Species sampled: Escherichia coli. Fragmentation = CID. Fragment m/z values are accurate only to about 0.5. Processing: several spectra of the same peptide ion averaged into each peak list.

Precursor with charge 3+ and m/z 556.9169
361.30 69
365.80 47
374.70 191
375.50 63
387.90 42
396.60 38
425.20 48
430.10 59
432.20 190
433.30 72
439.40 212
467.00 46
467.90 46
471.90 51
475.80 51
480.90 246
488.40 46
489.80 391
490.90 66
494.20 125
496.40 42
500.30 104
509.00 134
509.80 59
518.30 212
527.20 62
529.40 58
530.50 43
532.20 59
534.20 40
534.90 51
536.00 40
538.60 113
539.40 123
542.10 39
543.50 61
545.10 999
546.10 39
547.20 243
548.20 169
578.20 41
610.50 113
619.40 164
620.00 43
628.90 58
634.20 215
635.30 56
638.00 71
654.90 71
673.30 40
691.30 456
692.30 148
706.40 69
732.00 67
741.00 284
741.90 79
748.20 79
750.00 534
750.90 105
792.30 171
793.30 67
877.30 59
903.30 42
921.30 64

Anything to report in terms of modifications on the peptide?
Modifications to report: none.

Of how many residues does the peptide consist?
Its length is 15 residues.

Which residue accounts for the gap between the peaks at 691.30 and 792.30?
The two peaks differ by 101.00; this matches threonine (T), residue mass 101.05.

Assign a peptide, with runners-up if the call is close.
GISHHTDETGSDAWR - 99%

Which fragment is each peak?
b7++ at 374.70, y7++ at 396.60, y3+ at 432.20, y3+ M+1 at 433.30, b8++ at 439.40, b9-H2O++ at 480.90, b9++ at 489.80, y13+++ at 500.30, b10++ at 518.30, b5+ at 532.20, y4+ at 547.20, b12++ at 619.40, y5+ at 634.20, y5+ M+1 at 635.30, y6-H2O+ at 673.30, y6+ at 691.30, y6+ M+1 at 692.30, y13-H2O++ at 741.00, b7+ at 748.20, y13++ at 750.00, y7+ at 792.30, y7+ M+1 at 793.30, b8+ at 877.30, y8+ at 921.30

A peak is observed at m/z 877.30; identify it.
For m/z 877.30, the assignment is b8+: the first 8 residues (GISHHTDE), charge 1+.

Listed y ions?
y3, y4, y5, y6, y7, y8 and y13.